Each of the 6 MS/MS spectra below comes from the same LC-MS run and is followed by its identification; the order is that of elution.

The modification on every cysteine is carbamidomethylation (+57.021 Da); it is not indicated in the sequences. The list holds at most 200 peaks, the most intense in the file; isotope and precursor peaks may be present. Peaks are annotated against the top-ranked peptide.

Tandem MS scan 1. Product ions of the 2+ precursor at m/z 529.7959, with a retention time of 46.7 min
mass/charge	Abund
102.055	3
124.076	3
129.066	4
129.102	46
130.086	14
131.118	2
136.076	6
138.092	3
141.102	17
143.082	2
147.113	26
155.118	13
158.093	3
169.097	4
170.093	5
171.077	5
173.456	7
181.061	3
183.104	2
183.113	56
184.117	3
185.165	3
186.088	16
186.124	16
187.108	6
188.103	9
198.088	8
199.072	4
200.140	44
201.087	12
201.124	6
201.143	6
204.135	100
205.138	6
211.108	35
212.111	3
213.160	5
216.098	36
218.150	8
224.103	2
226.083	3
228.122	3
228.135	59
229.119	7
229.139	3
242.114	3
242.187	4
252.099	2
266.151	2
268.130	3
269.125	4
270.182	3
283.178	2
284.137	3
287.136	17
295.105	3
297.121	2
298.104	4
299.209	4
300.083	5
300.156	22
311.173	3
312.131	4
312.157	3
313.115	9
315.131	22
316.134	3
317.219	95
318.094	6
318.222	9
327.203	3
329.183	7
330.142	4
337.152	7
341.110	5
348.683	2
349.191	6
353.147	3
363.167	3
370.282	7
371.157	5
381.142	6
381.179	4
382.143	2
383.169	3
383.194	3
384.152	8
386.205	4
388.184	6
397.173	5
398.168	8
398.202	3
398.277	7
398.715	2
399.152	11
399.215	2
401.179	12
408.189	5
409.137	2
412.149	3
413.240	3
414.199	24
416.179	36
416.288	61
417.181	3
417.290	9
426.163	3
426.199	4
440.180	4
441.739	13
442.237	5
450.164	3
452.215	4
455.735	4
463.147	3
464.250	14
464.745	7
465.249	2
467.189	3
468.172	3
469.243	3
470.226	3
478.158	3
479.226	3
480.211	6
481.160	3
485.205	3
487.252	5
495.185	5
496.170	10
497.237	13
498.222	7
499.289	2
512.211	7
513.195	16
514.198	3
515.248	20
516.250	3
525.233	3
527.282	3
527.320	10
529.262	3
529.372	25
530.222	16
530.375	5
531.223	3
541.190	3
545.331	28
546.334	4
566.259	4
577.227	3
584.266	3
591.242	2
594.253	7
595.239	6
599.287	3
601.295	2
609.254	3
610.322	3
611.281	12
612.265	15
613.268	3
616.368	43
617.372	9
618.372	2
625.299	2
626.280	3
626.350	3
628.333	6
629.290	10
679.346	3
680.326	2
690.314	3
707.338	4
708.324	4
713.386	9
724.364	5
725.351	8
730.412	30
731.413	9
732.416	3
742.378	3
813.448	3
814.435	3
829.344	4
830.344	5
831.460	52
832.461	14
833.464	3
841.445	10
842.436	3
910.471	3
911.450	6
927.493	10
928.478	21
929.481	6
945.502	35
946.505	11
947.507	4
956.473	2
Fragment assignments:
mz,ion
147.113,y1
204.135,y2
317.219,y3
416.288,y4
545.331,y5
616.368,y6
730.412,y7
831.460,y8
945.502,y9
228.135,b2
329.183,b3
742.378,b7
129.102,y1-H2O
130.086,y1-NH3
186.124,y2-H2O
187.108,y2-NH3
299.209,y3-H2O
398.277,y4-H2O
527.320,y5-H2O
713.386,y7-NH3
813.448,y8-H2O
814.435,y8-NH3
927.493,y9-H2O
928.478,y9-NH3
464.250,y9-H2O 2+
464.745,y9-NH3 2+
211.108,b2-NH3
311.173,b3-H2O
312.157,b3-NH3
426.199,b4-NH3
497.237,b5-NH3
625.299,b6-H2O
626.280,b6-NH3
724.364,b7-H2O
725.351,b7-NH3
200.140,a2
158.093,internal-NA-CO
185.165,internal-VL-CO
186.088,internal-NA
188.103,internal-NT-CO
198.088,internal-NT-H2O
201.087,internal-AE
201.124,internal-EV-CO
213.160,internal-VL
216.098,internal-NT
229.119,internal-EV
269.125,internal-TNA-H2O
270.182,internal-VLG
287.136,internal-TNA
297.121,internal-NAE-H2O
300.156,internal-AEV
312.131,internal-NTN-H2O
315.131,internal-NAE
330.142,internal-NTN
401.179,internal-NTNA
413.240,internal-AEVL
414.199,internal-NAEV
416.179,internal-TNAE
102.055,imm E
201.143,a2 iso1
205.138,y2 iso1
212.111,b2-NH3 iso1
229.139,b2 iso1
316.134,internal-NAE iso1
318.222,y3 iso1
417.181,internal-TNAE iso1
417.290,y4 iso1
465.249,y9-NH3 2+ iso1
546.334,y5 iso1
617.372,y6 iso1
618.372,y6 iso2
731.413,y7 iso1
732.416,y7 iso2
832.461,y8 iso1
833.464,y8 iso2
929.481,y9-NH3 iso1
946.505,y9 iso1
947.507,y9 iso2
Likeliest peptide: INTNAEVLGK, probability 0.99
Error: +0.4 ppm; Explained intensity: 64%

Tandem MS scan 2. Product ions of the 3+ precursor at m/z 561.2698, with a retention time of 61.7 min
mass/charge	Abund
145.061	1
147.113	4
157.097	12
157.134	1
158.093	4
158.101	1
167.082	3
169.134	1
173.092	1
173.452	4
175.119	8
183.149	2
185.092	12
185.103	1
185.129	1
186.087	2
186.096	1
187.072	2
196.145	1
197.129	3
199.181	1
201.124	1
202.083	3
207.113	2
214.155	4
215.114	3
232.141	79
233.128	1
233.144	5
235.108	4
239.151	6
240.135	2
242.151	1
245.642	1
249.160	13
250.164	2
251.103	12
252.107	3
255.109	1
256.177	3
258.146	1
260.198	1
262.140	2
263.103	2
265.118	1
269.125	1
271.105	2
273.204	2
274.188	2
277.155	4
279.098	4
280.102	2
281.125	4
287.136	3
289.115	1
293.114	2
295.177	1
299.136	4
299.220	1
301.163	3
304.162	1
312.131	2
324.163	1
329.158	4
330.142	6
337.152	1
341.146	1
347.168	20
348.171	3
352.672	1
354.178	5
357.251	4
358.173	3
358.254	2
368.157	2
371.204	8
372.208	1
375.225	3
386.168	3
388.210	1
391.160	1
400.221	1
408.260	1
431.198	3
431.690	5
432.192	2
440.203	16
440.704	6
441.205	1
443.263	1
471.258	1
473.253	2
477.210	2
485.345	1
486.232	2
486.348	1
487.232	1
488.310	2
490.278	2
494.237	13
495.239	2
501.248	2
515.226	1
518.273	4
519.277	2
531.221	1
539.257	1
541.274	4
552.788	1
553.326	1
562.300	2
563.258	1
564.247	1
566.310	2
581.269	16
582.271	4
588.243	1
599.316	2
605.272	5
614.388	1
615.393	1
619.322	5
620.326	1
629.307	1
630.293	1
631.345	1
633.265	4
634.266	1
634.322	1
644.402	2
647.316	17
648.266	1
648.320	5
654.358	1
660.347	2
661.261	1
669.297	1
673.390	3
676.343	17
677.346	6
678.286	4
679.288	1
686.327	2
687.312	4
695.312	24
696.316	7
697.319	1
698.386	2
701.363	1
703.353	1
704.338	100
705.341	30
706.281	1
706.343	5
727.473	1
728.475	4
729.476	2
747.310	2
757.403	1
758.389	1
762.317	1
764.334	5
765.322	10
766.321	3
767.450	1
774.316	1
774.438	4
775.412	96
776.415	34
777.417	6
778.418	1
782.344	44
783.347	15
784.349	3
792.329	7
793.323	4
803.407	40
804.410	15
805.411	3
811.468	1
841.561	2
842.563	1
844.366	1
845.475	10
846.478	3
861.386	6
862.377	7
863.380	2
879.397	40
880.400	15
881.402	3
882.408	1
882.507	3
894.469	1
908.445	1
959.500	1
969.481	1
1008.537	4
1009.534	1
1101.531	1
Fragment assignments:
mz,ion
175.119,y1
232.141,y2
347.168,y3
494.237,y4
581.269,y5
695.312,y6
782.344,y7
879.397,y8
440.203,y8 2+
256.177,b2
371.204,b3
518.273,b4
647.316,b5
324.163,b5 2+
704.338,b6
352.672,b6 2+
803.407,b7
1101.531,b10
158.093,y1-NH3
215.114,y2-NH3
329.158,y3-H2O
330.142,y3-NH3
477.210,y4-NH3
563.258,y5-H2O
564.247,y5-NH3
678.286,y6-NH3
764.334,y7-H2O
765.322,y7-NH3
861.386,y8-H2O
862.377,y8-NH3
431.198,y8-H2O 2+
431.690,y8-NH3 2+
239.151,b2-NH3
354.178,b3-NH3
501.248,b4-NH3
629.307,b5-H2O
630.293,b5-NH3
686.327,b6-H2O
687.312,b6-NH3
969.481,b9-H2O
490.278,a4
619.322,a5
676.343,a6
775.412,a7
157.097,internal-GV
167.082,internal-PS-H2O
169.134,internal-VP-CO
185.092,internal-PS
187.072,internal-EG
197.129,internal-VP
202.083,internal-SN
207.113,internal-SF-CO
235.108,internal-SF
263.103,internal-DF
271.105,internal-SNS-H2O
281.125,internal-PSN-H2O
289.115,internal-SNS
299.136,internal-PSN
386.168,internal-PSNS
648.266,internal-PSNSFD
158.101,internal-GV iso1
233.144,y2 iso1
348.171,y3 iso1
372.208,b3 iso1
432.192,y8-NH3 2+ iso1
440.704,y8 2+ iso1
441.205,y8 2+ iso2
495.239,y4 iso1
519.277,b4 iso1
582.271,y5 iso1
620.326,a5 iso1
648.320,b5 iso1
677.346,a6 iso1
679.288,y6-NH3 iso1
696.316,y6 iso1
697.319,y6 iso2
705.341,b6 iso1
706.343,b6 iso2
766.321,y7-NH3 iso1
776.415,a7 iso1
777.417,a7 iso2
778.418,a7 iso3
783.347,y7 iso1
784.349,y7 iso2
804.410,b7 iso1
805.411,b7 iso2
863.380,y8-NH3 iso1
880.400,y8 iso1
881.402,y8 iso2
882.408,y8 iso3
Likeliest peptide: VRDFEGVPSNSFDGR, probability 0.99
Error: +1.2 ppm; Explained intensity: 79%
Probably co-isolated: DYLLEKPIK, charge 2, m/z 559.83; its peaks: y1 147.113, y2 260.198, b2 279.098, y3 357.251, y4 485.345, y5 614.388, y6 727.473

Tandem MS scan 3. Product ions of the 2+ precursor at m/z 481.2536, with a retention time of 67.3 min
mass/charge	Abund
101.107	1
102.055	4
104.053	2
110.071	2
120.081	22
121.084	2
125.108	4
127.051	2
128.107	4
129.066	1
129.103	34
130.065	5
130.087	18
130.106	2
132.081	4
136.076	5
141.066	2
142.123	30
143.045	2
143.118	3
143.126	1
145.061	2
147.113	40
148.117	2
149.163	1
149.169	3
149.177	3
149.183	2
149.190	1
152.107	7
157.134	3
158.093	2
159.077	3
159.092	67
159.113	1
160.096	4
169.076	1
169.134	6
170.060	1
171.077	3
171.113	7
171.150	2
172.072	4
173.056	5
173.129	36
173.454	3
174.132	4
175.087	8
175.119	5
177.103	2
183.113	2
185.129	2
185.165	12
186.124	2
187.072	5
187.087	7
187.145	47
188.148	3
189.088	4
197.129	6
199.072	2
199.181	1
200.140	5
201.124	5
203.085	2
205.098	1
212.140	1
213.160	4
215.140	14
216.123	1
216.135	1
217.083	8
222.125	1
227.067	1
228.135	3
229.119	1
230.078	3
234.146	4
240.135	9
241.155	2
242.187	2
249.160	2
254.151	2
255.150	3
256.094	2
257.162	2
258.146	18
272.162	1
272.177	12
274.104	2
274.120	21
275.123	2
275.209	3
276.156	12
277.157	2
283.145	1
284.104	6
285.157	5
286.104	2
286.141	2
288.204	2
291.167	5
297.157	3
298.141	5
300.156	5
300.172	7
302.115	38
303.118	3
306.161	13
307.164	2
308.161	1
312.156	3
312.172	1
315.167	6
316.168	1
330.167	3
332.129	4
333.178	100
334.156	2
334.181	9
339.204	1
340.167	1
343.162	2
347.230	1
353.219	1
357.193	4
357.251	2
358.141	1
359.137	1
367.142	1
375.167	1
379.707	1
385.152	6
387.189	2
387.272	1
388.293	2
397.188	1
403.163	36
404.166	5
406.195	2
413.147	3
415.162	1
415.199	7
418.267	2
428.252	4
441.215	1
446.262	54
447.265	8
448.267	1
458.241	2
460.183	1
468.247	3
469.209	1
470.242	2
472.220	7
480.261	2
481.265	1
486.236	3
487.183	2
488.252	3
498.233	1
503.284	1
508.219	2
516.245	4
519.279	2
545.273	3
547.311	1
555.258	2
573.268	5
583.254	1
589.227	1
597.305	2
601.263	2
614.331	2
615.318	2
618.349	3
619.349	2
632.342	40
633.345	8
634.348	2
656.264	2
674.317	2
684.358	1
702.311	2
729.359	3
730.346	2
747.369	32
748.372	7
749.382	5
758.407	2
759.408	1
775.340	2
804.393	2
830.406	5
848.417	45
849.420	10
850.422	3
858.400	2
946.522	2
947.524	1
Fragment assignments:
mz,ion
147.113,y1
276.156,y2
333.178,y3
446.262,y4
632.342,y5
747.369,y6
848.417,y7
215.140,b2
330.167,b3
516.245,b4
129.103,y1-H2O
130.087,y1-NH3
258.146,y2-H2O
315.167,y3-H2O
428.252,y4-H2O
614.331,y5-H2O
615.318,y5-NH3
308.161,y5-NH3 2+
729.359,y6-H2O
730.346,y6-NH3
830.406,y7-H2O
197.129,b2-H2O
312.156,b3-H2O
498.233,b4-H2O
187.145,a2
488.252,a4
143.118,internal-LG-CO
159.077,internal-GE-CO
171.113,internal-LG
187.072,internal-GE
189.088,internal-TD-CO
199.072,internal-TD-H2O
217.083,internal-TD
272.177,internal-WL-CO
274.120,internal-DW-CO
300.156,internal-LGE
300.172,internal-WL
302.115,internal-DW
357.193,internal-WLG
385.152,internal-TDW-H2O
403.163,internal-TDW
415.199,internal-DWL
472.220,internal-DWLG
486.236,internal-WLGE
101.107,imm K
102.055,imm E
159.092,imm W
130.106,y1-H2O iso1
148.117,y1 iso1
160.096,imm W iso1
188.148,a2 iso1
275.123,internal-DW-CO iso1
277.157,y2 iso1
303.118,internal-DW iso1
316.168,y3-H2O iso1
334.181,y3 iso1
404.166,internal-TDW iso1
447.265,y4 iso1
448.267,y4 iso2
633.345,y5 iso1
634.348,y5 iso2
748.372,y6 iso1
749.382,y6 iso2
849.420,y7 iso1
850.422,y7 iso2
Likeliest peptide: ITDWLGEK, probability 0.99
Error: +1.0 ppm; Explained intensity: 66%

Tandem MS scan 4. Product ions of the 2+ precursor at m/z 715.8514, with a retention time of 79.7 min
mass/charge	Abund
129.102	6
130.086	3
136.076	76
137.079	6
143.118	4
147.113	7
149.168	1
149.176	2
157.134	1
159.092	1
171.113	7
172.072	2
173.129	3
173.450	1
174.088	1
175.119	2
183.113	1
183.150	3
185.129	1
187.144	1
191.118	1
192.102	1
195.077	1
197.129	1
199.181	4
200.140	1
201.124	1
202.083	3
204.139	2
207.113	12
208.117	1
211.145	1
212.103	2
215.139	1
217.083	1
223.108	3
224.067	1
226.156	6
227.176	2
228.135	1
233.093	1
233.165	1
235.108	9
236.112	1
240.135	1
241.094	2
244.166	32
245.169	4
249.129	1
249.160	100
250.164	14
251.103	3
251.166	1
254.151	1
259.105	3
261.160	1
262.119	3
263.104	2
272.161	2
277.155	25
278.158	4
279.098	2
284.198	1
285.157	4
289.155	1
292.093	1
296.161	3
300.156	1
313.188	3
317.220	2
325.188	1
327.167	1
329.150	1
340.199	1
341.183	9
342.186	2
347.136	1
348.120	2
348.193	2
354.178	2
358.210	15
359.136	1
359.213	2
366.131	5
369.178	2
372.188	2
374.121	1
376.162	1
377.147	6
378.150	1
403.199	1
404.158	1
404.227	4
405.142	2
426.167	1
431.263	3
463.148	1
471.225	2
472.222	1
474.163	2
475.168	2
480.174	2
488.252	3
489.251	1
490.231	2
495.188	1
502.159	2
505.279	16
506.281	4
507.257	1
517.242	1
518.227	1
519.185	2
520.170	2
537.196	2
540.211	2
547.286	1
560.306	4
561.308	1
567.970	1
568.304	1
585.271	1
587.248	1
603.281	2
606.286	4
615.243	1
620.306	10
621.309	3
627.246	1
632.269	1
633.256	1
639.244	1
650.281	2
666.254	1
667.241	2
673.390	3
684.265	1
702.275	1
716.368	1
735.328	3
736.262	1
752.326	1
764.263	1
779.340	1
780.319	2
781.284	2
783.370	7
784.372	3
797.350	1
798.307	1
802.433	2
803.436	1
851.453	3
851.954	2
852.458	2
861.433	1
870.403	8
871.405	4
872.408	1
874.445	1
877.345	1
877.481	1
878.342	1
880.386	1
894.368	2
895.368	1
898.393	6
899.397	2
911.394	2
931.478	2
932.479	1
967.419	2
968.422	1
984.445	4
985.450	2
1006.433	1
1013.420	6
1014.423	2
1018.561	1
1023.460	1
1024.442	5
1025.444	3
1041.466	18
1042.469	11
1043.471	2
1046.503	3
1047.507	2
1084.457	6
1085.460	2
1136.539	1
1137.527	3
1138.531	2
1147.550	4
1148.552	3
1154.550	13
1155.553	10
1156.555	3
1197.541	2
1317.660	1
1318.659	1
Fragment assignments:
mz,ion
147.113,y1
244.166,y2
358.210,y3
505.279,y4
620.306,y5
783.370,y6
870.403,y7
984.445,y8
1041.466,y9
1154.550,y10
277.155,b2
129.102,y1-H2O
130.086,y1-NH3
226.156,y2-H2O
340.199,y3-H2O
341.183,y3-NH3
488.252,y4-NH3
603.281,y5-NH3
967.419,y8-NH3
1023.460,y9-H2O
1024.442,y9-NH3
1136.539,y10-H2O
1137.527,y10-NH3
249.160,a2
143.118,internal-LG-CO
171.113,internal-LG
172.072,internal-GN
174.088,internal-NS-CO
199.181,internal-IL-CO
202.083,internal-NS
212.103,internal-NP
223.108,internal-SY-CO
227.176,internal-IL
233.093,internal-SY-H2O
235.108,internal-DF-CO
241.094,internal-GNS-H2O
251.103,internal-SY
259.105,internal-GNS
262.119,internal-FN
263.104,internal-DF
279.098,internal-YD
284.198,internal-ILG
285.157,internal-LGN
348.120,internal-SYD-H2O
366.131,internal-SYD
372.188,internal-LGNS
377.147,internal-DFN
426.167,internal-YDF
480.174,internal-NSYD
540.211,internal-YDFN
136.076,imm Y
137.079,imm Y iso1
236.112,internal-DF-CO iso1
245.169,y2 iso1
250.164,a2 iso1
251.166,a2 iso2
278.158,b2 iso1
342.186,y3-NH3 iso1
359.213,y3 iso1
378.150,internal-DFN iso1
489.251,y4-NH3 iso1
506.281,y4 iso1
621.309,y5 iso1
784.372,y6 iso1
871.405,y7 iso1
872.408,y7 iso2
968.422,y8-NH3 iso1
985.450,y8 iso1
1025.444,y9-NH3 iso1
1042.469,y9 iso1
1043.471,y9 iso2
1138.531,y10-NH3 iso1
1155.553,y10 iso1
1156.555,y10 iso2
Likeliest peptide: YILGNSYDFNPK, probability 0.99
Error: +0.3 ppm; Explained intensity: 71%

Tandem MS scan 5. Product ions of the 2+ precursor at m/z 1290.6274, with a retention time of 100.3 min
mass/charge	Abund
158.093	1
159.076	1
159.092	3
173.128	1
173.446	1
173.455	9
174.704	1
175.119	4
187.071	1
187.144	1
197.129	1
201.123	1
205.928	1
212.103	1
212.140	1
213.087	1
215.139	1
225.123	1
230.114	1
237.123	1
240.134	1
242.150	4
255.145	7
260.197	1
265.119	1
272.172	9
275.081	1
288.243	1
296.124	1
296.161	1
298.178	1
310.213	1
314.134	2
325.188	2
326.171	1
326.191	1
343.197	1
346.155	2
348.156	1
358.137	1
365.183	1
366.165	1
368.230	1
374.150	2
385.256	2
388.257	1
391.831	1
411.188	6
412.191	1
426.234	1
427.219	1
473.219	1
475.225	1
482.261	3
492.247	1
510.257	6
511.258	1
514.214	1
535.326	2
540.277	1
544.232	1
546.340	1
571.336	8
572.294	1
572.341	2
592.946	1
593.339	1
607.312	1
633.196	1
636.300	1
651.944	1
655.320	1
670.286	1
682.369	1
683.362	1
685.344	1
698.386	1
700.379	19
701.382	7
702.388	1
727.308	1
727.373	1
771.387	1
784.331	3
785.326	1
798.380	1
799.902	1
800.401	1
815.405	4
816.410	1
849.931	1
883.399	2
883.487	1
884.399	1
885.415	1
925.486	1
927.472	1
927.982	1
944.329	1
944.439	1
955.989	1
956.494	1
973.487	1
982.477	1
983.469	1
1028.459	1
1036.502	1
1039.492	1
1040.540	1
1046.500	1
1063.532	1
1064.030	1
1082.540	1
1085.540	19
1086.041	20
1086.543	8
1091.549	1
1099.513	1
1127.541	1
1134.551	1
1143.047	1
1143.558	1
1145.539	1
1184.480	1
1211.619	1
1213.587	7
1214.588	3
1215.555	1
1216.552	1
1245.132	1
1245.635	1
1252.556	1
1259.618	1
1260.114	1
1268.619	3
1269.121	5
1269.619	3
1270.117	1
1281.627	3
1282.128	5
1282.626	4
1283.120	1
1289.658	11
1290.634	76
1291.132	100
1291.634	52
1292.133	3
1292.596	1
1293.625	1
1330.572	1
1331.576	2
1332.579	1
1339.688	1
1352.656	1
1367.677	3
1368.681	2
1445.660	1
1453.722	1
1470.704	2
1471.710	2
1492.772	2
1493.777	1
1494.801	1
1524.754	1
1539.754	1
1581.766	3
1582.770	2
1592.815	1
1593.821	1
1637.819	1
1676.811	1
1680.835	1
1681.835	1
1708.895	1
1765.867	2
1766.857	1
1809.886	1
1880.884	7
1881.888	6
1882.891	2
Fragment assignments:
mz,ion
175.119,y1
272.172,y2
385.256,y3
571.336,y4
700.379,y5
815.405,y6
1213.587,y10
771.387,y13 2+
799.902,y14 2+
927.472,y17 2+
955.989,y18 2+
1085.540,y20 2+
1143.047,y21 2+
225.123,b2
296.161,b3
411.188,b4
510.257,b5
670.286,b6
727.308,b7
784.331,b8
883.399,b9
1039.492,b11
1367.677,b14
1765.867,b18
1880.884,b19
158.093,y1-NH3
255.145,y2-NH3
368.230,y3-NH3
682.369,y5-H2O
798.380,y6-NH3
1099.513,y9-NH3
1352.656,y11-NH3
1524.754,y13-NH3
1581.766,y14-NH3
1680.835,y15-NH3
492.247,b5-H2O
197.129,a2
482.261,a5
1339.688,a14
1281.627,precursor-H2O 2+
1290.634,precursor 2+
159.076,internal-AD-CO
187.071,internal-AD
212.103,internal-GAT-H2O
230.114,internal-GAT
275.081,internal-CGG
374.150,internal-VCGG
514.214,internal-PATED
159.092,imm W
412.191,b4 iso1
511.258,b5 iso1
572.341,y4 iso1
701.382,y5 iso1
702.388,y5 iso2
800.401,y14 2+ iso1
816.410,y6 iso1
884.399,b9 iso1
927.982,y17 2+ iso1
956.494,y18 2+ iso1
1086.041,y20 2+ iso1
1086.543,y20 2+ iso2
1143.558,y21 2+ iso1
1214.588,y10 iso1
1282.128,precursor-H2O 2+ iso1
1282.626,precursor-H2O 2+ iso2
1283.120,precursor-H2O 2+ iso3
1291.132,precursor 2+ iso1
1291.634,precursor 2+ iso2
1292.133,precursor 2+ iso3
1368.681,b14 iso1
1582.770,y14-NH3 iso1
1681.835,y15-NH3 iso1
1766.857,b18 iso1
1881.888,b19 iso1
1882.891,b19 iso2
Likeliest peptide: (-17.03)-QLADVCGGVVGATRPATEDEWIPR, probability 0.99
Error: -1.4 ppm; Explained intensity: 79%

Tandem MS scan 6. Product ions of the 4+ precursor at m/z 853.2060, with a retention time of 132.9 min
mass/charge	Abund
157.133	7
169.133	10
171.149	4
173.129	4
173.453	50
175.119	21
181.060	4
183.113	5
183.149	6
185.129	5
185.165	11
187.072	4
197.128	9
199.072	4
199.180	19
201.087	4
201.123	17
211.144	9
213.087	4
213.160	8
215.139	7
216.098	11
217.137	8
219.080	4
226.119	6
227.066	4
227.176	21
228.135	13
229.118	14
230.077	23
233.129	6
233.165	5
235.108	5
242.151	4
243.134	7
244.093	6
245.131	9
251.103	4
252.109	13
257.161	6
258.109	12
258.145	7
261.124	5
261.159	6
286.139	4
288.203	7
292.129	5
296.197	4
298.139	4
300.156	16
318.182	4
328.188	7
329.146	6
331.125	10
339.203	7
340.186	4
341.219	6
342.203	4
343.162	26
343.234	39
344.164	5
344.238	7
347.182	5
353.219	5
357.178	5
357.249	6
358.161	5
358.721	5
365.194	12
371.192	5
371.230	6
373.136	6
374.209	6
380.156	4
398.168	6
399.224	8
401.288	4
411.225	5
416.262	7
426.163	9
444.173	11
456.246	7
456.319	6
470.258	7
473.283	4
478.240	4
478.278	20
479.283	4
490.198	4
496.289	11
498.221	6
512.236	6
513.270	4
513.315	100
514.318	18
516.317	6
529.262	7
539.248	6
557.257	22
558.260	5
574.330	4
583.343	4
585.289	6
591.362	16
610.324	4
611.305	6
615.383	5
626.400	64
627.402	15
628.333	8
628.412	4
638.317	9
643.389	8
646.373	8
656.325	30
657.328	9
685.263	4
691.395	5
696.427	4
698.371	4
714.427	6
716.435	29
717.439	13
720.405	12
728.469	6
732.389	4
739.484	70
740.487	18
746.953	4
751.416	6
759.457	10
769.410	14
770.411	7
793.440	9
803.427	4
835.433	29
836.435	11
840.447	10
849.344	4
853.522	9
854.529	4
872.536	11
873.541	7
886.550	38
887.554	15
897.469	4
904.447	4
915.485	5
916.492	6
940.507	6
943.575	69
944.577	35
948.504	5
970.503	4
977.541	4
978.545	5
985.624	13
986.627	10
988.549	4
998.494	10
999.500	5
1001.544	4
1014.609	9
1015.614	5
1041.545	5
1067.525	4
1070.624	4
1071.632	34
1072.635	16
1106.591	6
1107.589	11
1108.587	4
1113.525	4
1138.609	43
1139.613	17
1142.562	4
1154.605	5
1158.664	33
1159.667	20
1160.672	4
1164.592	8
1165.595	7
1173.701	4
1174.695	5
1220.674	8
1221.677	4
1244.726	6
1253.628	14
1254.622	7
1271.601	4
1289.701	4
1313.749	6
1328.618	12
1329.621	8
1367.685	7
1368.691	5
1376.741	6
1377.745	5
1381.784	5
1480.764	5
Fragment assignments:
mz,ion
343.234,y3
456.319,y4
716.435,y6
358.721,y6 2+
1244.726,y12
1381.784,y13
691.395,y13 2+
897.469,y24 3+
252.109,b2
365.194,b3
478.278,b4
591.362,b5
720.405,b6
835.433,b7
998.494,b8
1328.618,b11
347.182,b3-H2O
574.330,b5-NH3
1067.525,b9-H2O
1253.628,b22-H2O 2+
970.503,a8
344.238,y3 iso1
479.283,b4 iso1
717.439,y6 iso1
836.435,b7 iso1
999.500,b8 iso1
1329.621,b11 iso1
Likeliest peptide: HNLLLEDYSQDVIMLMLHASSLGLPYLPVK, probability 0.90
Error: +3.6 ppm; Explained intensity: 15%
Probably co-isolated: AGEADLVIAGGTESMSGAGFILPGAIR, charge 3, m/z 854.11; its peaks: y1 175.119, b3 258.109, y2 288.203, b4 329.146, y4 416.262, b5 444.173, y5 513.315, b6 557.257, y6 626.400, b7 656.325, y7 739.484, b8 769.410, b9 840.447, y8 886.550, y9 943.575, y10 1014.609, y11 1071.632, y12 1158.664, y13 1289.701, y14 1376.741

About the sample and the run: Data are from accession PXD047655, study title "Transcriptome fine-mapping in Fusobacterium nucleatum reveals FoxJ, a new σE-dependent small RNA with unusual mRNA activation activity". This sample is of Fusobacterium nucleatum subsp. nucleatum ATCC 23726 origin. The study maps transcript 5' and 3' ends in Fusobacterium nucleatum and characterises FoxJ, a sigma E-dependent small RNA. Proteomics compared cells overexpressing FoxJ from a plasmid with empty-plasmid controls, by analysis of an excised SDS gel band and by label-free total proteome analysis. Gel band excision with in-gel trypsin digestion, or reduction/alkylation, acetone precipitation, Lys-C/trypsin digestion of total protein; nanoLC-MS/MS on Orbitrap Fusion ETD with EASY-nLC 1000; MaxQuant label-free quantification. Sample conditions: strain: ATCC 23726; material: cells; genome: NZ_CP028109.1. The enzyme used for digestion was trypsin. Recorded with HCD fragmentation (instrument: Orbitrap Fusion).